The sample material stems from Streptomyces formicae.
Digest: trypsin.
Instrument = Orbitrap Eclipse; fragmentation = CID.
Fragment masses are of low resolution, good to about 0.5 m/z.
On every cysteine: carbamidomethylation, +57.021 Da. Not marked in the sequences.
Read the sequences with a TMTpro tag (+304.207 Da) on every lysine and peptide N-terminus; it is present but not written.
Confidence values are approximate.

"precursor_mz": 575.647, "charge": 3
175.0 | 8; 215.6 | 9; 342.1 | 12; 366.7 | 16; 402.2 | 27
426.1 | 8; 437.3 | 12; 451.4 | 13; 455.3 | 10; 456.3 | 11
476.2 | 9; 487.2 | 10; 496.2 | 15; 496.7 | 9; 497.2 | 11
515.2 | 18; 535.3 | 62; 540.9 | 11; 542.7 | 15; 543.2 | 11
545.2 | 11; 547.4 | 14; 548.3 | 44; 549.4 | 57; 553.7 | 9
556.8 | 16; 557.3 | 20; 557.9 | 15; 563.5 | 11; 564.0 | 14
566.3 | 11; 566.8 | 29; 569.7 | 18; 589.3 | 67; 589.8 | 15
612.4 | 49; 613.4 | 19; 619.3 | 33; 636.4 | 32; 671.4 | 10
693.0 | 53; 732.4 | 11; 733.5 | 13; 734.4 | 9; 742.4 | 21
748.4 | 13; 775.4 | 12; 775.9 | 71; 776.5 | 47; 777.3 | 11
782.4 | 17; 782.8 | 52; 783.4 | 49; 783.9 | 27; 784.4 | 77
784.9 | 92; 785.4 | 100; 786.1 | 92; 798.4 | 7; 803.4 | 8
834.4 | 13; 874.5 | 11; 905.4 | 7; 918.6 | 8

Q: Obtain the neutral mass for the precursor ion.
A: The expression (m/z − 1.00728) × 3 evaluates to 1723.919 Da.

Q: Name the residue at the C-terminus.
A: Arginine, written R.

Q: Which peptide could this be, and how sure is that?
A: GADALAAYEEVRR
Confidence in the match: firm, 99%

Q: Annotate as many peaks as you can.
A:
| m/z | ion |
|---|---|
| 175.0 | y1+ |
| 402.2 | b6++ |
| 426.1 | y6++ |
| 548.3 | b3+ |
| 553.7 | y9++ |
| 569.7 | precursor-H2O+++ |
| 589.3 | y10++ |
| 619.3 | b4+ |
| 671.4 | y5-NH3+ |
| 732.4 | b5+ |
| 775.9 | b12++ |
| 803.4 | b6+ |
| 874.5 | b7+ |
| 905.4 | y7-NH3+ |

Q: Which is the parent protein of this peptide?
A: Signal transduction response regulator / Tetratricopeptide repeat-containing protein (KY5_3854c, A0A291QB55), residues 204 to 216.